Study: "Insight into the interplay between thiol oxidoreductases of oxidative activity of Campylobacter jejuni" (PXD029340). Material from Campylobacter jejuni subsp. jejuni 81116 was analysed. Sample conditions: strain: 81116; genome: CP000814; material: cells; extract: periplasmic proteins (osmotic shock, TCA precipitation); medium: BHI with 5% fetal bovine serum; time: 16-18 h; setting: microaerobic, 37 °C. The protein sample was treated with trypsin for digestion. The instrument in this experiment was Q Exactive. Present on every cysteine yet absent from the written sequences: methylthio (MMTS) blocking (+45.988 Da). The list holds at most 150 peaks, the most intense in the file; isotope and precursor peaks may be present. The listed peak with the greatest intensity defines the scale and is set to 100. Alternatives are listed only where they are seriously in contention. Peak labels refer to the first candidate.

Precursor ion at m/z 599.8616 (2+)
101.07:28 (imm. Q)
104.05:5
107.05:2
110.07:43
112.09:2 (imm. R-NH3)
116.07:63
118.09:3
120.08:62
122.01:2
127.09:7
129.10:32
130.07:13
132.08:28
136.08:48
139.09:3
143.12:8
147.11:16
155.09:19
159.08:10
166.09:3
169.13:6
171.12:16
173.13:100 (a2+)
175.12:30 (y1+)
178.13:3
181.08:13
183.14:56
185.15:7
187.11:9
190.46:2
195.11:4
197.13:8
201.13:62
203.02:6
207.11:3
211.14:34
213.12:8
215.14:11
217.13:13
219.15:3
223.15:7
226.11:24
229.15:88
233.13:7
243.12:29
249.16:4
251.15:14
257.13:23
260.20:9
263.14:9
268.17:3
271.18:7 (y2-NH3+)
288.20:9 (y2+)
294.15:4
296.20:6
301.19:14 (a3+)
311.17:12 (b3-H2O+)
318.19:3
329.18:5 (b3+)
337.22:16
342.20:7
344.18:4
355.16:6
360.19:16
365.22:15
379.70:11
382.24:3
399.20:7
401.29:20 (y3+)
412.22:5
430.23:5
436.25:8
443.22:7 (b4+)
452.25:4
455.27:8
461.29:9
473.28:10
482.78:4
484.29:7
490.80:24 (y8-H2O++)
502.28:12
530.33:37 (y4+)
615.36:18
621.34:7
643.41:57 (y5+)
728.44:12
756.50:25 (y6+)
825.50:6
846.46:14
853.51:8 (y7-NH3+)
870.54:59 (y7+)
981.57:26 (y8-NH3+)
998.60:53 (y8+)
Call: SIQNLLEILR
Est. probability: 0.99
Close rivals: none found
Modified residues: none; Chemical formula: C53H95N15O16; Calculated mass: 1197.7081 Da; Precursor mass error: +0.4 ppm; Bonds covered: 8 of 9; Neutral mass: 1197.709 Da; Order taken from the database: S1-I2